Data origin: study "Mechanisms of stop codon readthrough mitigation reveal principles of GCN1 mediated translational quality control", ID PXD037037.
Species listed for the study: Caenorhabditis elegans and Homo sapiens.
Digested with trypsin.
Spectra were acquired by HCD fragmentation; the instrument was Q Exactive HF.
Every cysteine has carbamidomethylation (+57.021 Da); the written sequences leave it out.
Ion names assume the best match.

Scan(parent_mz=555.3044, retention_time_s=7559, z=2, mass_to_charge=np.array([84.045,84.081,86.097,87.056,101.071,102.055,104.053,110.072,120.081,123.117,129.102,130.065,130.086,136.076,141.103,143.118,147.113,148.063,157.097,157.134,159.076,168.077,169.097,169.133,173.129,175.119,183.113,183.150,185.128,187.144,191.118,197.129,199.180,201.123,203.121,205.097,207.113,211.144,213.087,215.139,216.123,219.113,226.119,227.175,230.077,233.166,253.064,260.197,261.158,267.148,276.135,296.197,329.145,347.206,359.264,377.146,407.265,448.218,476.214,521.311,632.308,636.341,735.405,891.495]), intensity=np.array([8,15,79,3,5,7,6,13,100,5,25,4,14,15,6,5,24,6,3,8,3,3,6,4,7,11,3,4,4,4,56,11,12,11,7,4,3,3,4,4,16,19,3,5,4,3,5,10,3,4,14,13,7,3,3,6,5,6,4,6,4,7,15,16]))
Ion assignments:
84.081  Imm-K-NH3
86.097  Imm-L/I
87.056  Imm-N
120.081  Imm-F
129.102  y1-H2O
130.086  y1-NH3
147.113  y1
157.097  int. GV
191.118  a2
205.097  int. FG
219.113  b2
230.077  int. DN
260.197  y2
276.135  b3
329.145  int. VDN
377.146  int. DNF
407.265  y3
476.214  int. VDNF
521.311  y4
636.341  y5
735.405  y6
891.495  y8
Matches: {"AFGVVDNFIK": "confident"}
PTMs: none
Monoisotopic mass: 1108.5917 Da
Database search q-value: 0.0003
From protein: ABC-type glutathione-S-conjugate transporter (mrp-2, Q94137)
Protein positions: 1160-1169
Taxon: Caenorhabditis elegans
Neutral mass: 1108.594 Da